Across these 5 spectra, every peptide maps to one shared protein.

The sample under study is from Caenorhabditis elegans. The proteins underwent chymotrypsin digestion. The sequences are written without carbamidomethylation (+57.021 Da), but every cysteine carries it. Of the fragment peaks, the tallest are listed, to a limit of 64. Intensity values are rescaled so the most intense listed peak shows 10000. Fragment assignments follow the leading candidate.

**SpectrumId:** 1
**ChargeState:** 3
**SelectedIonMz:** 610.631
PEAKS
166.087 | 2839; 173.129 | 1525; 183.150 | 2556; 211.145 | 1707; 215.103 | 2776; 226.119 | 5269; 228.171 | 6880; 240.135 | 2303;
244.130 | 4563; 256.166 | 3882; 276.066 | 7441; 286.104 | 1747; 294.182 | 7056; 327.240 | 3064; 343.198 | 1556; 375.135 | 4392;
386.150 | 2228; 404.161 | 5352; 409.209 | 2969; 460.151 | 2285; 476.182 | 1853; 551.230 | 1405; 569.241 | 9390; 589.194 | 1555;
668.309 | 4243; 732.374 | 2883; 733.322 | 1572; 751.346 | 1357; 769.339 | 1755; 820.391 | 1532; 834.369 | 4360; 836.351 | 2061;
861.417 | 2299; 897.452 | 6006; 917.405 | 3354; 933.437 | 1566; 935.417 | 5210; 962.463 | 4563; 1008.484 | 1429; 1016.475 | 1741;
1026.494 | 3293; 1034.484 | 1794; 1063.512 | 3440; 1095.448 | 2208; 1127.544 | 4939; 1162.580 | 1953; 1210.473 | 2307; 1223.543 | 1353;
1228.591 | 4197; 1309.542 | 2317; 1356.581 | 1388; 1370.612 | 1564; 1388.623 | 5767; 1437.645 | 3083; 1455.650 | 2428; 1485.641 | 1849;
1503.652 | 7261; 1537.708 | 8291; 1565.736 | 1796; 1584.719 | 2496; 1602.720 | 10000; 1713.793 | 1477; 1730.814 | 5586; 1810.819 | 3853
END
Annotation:
166.087,y1
294.182,y2
409.209,y3
569.241,y4
668.309,y5
897.452,y7
1026.494,y8
1127.544,y9
1228.591,y10
1388.623,y11
1503.652,y12
1602.720,y13
1730.814,y14
228.171,b2
327.240,b3
933.437,b8
1162.580,b10
551.230,y4-H2O
751.346,y6-H2O
1008.484,y8-H2O
1370.612,y11-H2O
1485.641,y12-H2O
1584.719,y13-H2O
1713.793,y14-NH3
211.145,b2-NH3
215.103,VD internal
244.130,DK internal
276.066,DC internal
343.198,KVD internal
375.135,VDC internal
404.161,CDK internal
476.182,VDCT internal
Putative IDs: {"VKVDCTTEKTVCDKF": "98%"}

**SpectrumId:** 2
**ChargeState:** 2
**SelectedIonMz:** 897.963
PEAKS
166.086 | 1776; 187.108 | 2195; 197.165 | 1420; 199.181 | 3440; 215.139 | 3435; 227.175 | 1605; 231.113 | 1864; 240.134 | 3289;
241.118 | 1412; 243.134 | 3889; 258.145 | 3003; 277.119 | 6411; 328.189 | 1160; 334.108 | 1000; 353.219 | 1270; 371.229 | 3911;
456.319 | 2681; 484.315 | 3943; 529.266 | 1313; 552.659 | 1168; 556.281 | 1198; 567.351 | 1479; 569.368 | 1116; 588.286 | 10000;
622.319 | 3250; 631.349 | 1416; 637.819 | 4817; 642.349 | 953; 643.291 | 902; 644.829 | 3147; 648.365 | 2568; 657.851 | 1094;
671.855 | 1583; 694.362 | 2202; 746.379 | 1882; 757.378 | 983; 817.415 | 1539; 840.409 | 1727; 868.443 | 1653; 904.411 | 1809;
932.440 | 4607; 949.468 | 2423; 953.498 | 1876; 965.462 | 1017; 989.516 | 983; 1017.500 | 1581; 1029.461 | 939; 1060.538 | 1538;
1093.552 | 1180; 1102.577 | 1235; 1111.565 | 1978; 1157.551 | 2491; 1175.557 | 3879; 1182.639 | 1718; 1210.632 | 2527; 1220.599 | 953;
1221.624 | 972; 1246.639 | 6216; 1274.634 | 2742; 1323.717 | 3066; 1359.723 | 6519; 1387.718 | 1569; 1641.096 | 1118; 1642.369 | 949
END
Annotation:
166.086,y1
258.145,b2
371.229,b3
484.315,b4
631.349,b5
746.379,b6
817.415,b7
932.440,b8
1060.538,b9
1175.557,b10
588.286,b10 2+
1274.634,b11
637.819,b11 2+
1387.718,b12
694.362,b12 2+
277.119,y2-H2O
240.134,b2-H2O
241.118,b2-NH3
353.219,b3-H2O
567.351,b5-CH4SO
868.443,b8-CH4SO
1111.565,b10-CH4SO
1157.551,b10-H2O
1210.632,b11-CH4SO
1323.717,b12-CH4SO
456.319,a4
1246.639,a11
1359.723,a12
199.181,LI-CO internal
215.139,EL-CO internal
227.175,LI internal
243.134,EL internal
328.189,DVL internal
334.108,M(ox)DA internal
Putative IDs: {"KELIM(ox)DADKDVLIEF": "99%"}

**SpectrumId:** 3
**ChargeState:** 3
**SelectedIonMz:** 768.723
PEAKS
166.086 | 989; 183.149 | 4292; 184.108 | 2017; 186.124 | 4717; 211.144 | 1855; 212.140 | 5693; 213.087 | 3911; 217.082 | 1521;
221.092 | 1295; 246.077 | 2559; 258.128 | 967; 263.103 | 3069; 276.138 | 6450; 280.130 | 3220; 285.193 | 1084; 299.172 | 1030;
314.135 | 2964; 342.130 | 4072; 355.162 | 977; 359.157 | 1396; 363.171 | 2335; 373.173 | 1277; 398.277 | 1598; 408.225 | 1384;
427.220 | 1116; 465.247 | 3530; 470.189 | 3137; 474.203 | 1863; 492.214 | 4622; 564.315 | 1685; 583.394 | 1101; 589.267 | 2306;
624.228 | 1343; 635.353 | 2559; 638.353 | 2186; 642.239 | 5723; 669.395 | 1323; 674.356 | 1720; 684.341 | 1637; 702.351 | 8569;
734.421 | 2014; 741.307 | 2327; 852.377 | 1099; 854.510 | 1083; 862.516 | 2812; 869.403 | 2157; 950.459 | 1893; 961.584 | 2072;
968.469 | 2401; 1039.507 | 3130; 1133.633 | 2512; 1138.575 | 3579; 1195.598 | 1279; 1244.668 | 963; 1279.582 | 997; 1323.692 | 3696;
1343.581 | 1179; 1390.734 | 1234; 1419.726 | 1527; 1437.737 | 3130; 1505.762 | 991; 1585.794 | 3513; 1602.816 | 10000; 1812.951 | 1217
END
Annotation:
166.086,y1
280.130,y2
408.225,y3
465.247,y4
564.315,y5
635.353,y6
734.421,y7
862.516,y8
961.584,y9
1133.633,y11
1390.734,y13
1505.762,y14
1602.816,y15
1812.951,y17
276.138,b2
363.171,b3
492.214,b4
589.267,b5
702.351,b6
1343.581,b12
263.103,y2-NH3
1244.668,y12-NH3
1585.794,y15-NH3
212.140,b2-CH4SO
258.128,b2-H2O
299.172,b3-CH4SO
474.203,b4-H2O
638.353,b6-CH4SO
684.341,b6-H2O
1279.582,b12-CH4SO
674.356,a6
183.149,PI-CO internal
186.124,GK internal
211.144,PI internal
213.087,PD internal
217.082,SE internal
285.193,VGK internal
314.135,SEP internal
342.130,PDE internal
398.277,VKVA internal
427.220,SEPI internal
470.189,PDEQ internal
642.239,PDEQGD internal
Putative IDs: {"M(ox)KSEPIPDEQGDVKVAVGKNF": "99%"}

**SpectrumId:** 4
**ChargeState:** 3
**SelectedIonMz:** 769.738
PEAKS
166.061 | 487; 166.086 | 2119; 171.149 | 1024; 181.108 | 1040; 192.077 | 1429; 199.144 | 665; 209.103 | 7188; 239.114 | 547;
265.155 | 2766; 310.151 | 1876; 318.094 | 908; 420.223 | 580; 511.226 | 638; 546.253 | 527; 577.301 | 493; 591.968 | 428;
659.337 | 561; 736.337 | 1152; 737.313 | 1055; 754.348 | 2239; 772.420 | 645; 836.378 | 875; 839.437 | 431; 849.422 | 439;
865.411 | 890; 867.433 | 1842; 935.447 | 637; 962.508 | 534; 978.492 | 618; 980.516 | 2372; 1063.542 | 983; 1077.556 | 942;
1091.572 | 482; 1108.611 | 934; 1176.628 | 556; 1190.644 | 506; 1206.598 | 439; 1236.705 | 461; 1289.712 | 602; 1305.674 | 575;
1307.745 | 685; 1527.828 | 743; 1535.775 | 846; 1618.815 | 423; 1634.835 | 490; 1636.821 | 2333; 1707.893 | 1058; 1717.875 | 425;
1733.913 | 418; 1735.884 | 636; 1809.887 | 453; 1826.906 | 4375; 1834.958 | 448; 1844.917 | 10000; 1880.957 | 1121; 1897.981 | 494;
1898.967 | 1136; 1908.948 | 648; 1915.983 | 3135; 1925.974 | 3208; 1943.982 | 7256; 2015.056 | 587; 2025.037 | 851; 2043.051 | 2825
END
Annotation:
166.086,y1
265.155,y2
209.103,b2
310.151,b3
511.226,b5
754.348,b7
867.433,b8
980.516,b9
1108.611,b10
1236.705,b11
1307.745,b12
1527.828,b14
1844.917,b17
1943.982,b18
2043.051,b19
736.337,b7-H2O
849.422,b8-H2O
962.508,b9-H2O
1826.906,b17-H2O
1925.974,b18-H2O
2025.037,b19-H2O
181.108,a2
839.437,a8
1915.983,a18
2015.056,a19
171.149,VV-CO internal
199.144,VV internal
239.114,HT internal
318.094,SDD internal
420.223,KAGY internal
Putative IDs: {"AHTSNKDIIKKAGYSDDVVVF": "99%"}

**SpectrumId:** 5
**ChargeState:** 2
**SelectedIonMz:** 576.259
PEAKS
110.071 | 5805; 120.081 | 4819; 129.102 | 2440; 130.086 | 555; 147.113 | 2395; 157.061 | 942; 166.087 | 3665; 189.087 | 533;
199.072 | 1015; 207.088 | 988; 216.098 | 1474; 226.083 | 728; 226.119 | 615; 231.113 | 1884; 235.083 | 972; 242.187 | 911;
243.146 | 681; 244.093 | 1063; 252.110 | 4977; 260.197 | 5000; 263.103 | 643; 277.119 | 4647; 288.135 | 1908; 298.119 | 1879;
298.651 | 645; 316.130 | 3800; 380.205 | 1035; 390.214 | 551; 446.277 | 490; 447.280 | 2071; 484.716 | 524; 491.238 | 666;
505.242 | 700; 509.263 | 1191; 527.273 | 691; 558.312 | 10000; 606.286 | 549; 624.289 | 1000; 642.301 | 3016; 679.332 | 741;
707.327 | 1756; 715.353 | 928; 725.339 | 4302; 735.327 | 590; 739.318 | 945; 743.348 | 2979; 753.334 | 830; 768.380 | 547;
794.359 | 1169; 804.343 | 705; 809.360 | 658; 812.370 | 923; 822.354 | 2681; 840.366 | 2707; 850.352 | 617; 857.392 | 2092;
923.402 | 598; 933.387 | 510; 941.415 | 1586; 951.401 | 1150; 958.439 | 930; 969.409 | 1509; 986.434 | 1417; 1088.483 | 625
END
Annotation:
166.087,y1
252.110,b2
380.205,b3
527.273,b4
642.301,b5
743.348,b6
857.392,b7
986.434,b8
277.119,y2-H2O
235.083,b2-NH3
509.263,b4-H2O
624.289,b5-H2O
725.339,b6-H2O
840.366,b7-NH3
969.409,b8-NH3
484.716,b8-H2O 2+
715.353,a6
958.439,a8
216.098,TN internal
226.083,NE-H2O internal
243.146,NK internal
244.093,NE internal
263.103,FD internal
390.214,NKF internal
505.242,NKFD internal
110.071,H immonium
120.081,F immonium
Putative IDs: {"HNKFDTNEF": "99%"}

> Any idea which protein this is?
Protein disulfide-isomerase (pdi-3, G5ED07).

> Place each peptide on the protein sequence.
VKVDCTTEKTVCDKF (76-90), AHTSNKDIIKKAGYSDDVVVF (179-199), HNKFDTNEF (205-213), MKSEPIPDEQGDVKVAVGKNF (352-372), KELIMDADKDVLIEF (373-387).

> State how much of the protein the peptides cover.
They account for 81 of the protein's 488 residues (17%).